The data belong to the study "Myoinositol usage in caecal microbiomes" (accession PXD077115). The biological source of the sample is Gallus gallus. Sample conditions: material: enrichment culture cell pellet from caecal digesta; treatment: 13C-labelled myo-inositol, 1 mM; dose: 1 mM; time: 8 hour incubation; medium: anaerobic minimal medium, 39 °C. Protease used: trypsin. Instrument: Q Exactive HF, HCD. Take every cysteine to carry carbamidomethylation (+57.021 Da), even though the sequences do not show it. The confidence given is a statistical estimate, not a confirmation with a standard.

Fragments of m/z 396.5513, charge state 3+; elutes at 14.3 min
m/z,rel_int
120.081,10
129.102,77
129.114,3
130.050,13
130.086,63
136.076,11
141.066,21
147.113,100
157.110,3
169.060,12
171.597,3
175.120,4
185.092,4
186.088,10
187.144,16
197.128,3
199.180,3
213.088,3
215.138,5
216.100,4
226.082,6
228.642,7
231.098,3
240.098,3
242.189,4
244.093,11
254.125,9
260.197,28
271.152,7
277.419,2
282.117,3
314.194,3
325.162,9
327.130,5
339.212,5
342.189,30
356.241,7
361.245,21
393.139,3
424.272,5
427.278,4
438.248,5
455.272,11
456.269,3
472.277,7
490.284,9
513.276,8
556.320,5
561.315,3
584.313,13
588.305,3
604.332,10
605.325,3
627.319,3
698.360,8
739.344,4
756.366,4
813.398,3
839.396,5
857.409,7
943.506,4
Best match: ANRLENETLK (confidence 99%)
Molecular formula: C49H86N16O18
Monoisotopic mass: 1186.6306 Da
Mass error: +1.2 ppm
Matched intensity: 75%
Precursor neutral mass: 1186.632 Da
Fragment assignments: 147.113 (y1+); 129.102 (y1-H2O+); 130.086 (y1-NH3+); 342.189 (b3+); 260.197 (y2+); 361.245 (y3+); 187.144 (internal TL-CO); 584.313 (b5+); 169.060 (b2-NH3+); 455.272 (b4+); 244.093 (internal EN); 186.088 (b2+); 604.332 (y5+); 325.162 (b3-NH3+); 490.284 (y4+); 698.360 (b6+); 513.276 (internal NRLE); 472.277 (y4-H2O+); 271.152 (internal NR); 226.082 (internal EN-H2O); 556.320 (a5+); 215.138 (internal TL); 438.248 (b4-NH3+); 427.278 (a4+); 216.100 (internal EN-CO); 213.088 (internal ET-H2O); 129.114 (immonium R); 231.098 (internal ET); 197.128 (internal TL-H2O); 171.597 (b3++); 314.194 (a3+)